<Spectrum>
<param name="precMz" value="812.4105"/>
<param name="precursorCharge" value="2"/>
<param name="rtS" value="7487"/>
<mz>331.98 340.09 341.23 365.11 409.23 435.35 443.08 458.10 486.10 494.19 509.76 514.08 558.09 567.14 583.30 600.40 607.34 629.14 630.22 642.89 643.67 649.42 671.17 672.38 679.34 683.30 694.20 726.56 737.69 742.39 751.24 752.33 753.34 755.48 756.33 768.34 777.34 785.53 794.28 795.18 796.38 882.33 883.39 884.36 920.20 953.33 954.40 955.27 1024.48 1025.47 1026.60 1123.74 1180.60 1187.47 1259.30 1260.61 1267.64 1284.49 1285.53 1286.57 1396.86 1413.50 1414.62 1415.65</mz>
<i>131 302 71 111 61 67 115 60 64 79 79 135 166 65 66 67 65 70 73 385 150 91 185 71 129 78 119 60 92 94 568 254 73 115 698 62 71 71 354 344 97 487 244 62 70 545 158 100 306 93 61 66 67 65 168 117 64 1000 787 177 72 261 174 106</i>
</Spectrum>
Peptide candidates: {"IPEPYAAMGSLEFAK": "99%"}
PTMs: none
Chemical formula: C75H114N16O22S
Explained intensity: 62%
Bonds covered: 12 of 14
Species: Escherichia coli
Peak annotations: 365.11 = y3, 494.19 = y4, 607.34 = y5, 694.20 = y6, 751.24 = y7, 882.33 = y8, 953.33 = y9, 1024.48 = y10, 1187.47 = y11, 1284.49 = y12, 642.89 = y12^2, 1413.50 = y13, 756.33 = y14^2, 340.09 = b3, 671.17 = b6, 409.23 = a4, 752.33 = y7 M+1, 883.39 = y8 M+1, 954.40 = y9 M+1, 1025.47 = y10 M+1, 1285.53 = y12 M+1, 1414.62 = y13 M+1

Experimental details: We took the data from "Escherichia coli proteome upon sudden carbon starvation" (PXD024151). The sample under study is from Escherichia coli. Conditions of this sample: material: cells. Digestion of the proteins employed trypsin. Acquired on LTQ Orbitrap Elite with CID. Fragment m/z values are accurate only to about 0.5.